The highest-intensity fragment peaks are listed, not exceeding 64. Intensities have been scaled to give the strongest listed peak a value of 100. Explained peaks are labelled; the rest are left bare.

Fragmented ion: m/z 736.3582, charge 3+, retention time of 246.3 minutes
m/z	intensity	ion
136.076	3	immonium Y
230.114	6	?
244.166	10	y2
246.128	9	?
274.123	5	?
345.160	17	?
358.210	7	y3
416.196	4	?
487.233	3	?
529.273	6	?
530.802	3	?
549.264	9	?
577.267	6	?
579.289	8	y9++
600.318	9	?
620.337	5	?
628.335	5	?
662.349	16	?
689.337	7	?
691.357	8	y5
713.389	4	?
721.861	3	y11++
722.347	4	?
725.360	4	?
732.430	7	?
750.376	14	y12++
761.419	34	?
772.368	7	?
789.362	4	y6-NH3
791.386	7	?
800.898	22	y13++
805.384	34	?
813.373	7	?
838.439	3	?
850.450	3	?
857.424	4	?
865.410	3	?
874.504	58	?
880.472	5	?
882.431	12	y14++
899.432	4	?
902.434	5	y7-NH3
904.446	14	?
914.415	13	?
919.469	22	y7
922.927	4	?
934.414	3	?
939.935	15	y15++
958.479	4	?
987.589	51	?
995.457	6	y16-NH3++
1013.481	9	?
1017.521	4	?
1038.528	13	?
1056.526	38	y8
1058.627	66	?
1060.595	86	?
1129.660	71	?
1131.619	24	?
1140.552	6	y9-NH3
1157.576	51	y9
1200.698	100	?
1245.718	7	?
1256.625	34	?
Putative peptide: VTQDYTGWVTHIDFWNPK (confidence 99%)
Monoisotopic mass: 2206.0484 Da
Error: +2.0 ppm
Bond coverage: 11 of 17
Organism: Toxoplasma gondii
Neutral mass: 2206.053 Da

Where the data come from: Species in the dataset: Homo sapiens and Toxoplasma gondii RH. Conditions of this sample: strain: RH AP2XII-1 mAID / AP2XI-2 mAID; material: infected human foreskin fibroblast cells; genotype: AP2XII-1 and AP2XI-2 conditional double knockdown (auxin-inducible degron); treatment: indole-3-acetic acid (AP2 depletion); time: 48 h; medium: DMEM with 10% fetal bovine serum. Protease: trypsin. Instrument: Q Exactive HF.